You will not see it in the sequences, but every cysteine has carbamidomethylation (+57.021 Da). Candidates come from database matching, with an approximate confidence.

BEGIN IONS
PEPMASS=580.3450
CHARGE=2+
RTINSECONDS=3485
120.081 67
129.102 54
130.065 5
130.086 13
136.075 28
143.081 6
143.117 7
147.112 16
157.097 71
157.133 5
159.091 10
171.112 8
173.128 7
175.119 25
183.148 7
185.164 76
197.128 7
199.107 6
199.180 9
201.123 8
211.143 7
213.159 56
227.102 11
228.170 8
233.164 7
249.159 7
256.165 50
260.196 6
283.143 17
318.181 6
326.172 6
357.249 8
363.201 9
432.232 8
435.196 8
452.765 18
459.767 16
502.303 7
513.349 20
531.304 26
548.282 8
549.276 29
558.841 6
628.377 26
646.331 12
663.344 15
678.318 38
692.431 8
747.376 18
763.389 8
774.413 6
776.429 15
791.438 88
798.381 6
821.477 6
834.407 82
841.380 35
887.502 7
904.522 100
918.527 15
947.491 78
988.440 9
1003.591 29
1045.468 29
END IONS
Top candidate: [Carbamyl]-LVLYDRPLK
Confidence: 99%
PTMs: carbamylation on the N-terminus | Theoretical neutral mass: 1158.6761 Da | Precursor mass error: -0.6 ppm | Intensity explained: 40% | Bonds covered: 8 of 8 | Protein: RNA-binding protein 15 (RBM15, Q96T37) | Location: 238-246 | Species: Homo sapiens | Measured neutral mass: 1158.675 Da
What each peak is: {"904.522": "y7", "791.438": "y6", "157.097": "b1", "129.102": "a1", "256.165": "b2", "1003.591": "y8", "136.075": "imm Y", "628.377": "y5", "513.349": "y4", "452.765": "y7^2", "147.112": "y1", "130.086": "y1-17", "228.170": "a2", "435.196": "internal-YDR", "357.249": "y3", "548.282": "internal-LYDR", "502.303": "y8^2", "887.502": "y7-17", "774.413": "y6-17", "260.196": "y2"}

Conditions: The biological source of the sample is Homo sapiens. Conditions of this sample: run type: fraction series; strain: HEK293; material: cells; dose: 1 mg peptide; fraction: 04. Digestion protease: trypsin. Dissociation method: HCD.